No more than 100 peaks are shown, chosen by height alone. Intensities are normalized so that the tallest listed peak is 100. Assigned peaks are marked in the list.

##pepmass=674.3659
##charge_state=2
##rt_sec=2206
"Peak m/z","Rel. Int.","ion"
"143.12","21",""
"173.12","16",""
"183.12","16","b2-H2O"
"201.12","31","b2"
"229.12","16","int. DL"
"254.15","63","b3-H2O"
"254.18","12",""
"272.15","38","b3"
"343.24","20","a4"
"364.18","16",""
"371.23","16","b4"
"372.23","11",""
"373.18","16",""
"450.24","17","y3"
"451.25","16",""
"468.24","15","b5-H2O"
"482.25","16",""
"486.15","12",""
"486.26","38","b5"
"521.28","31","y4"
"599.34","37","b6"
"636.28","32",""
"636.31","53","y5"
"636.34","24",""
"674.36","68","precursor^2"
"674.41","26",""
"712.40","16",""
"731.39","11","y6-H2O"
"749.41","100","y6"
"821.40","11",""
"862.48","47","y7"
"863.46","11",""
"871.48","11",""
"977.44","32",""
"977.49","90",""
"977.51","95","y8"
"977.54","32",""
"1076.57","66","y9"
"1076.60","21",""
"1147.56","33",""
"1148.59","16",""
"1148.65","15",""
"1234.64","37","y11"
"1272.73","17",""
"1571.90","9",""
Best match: ISAVDLLDAFQR [high, 99%]
Elemental formula: C60H98N16O19
Calculated mass: 1346.7194 Da
Error: -1.6 ppm
Share of listed intensity explained: 61%
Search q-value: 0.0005
Protein match: Amidase domain-containing protein (T265_08816, A0A075A737)
Protein's organism: Opisthorchis viverrini
Neutral mass: 1346.717 Da
Order not fixed by the main ion series: F10-R12

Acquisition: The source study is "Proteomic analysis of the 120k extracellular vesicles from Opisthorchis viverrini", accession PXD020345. The sample was prepared from Opisthorchis viverrini. Sample conditions: material: 120k extracellular vesicles from adult worm excretory/secretory products; medium: RPMI 1640 with 1% glucose; extract: intravesicular cargo proteins (sonication release); fraction: gel slice 3. Digestion: trypsin. The measurements were made on TripleTOF 6600.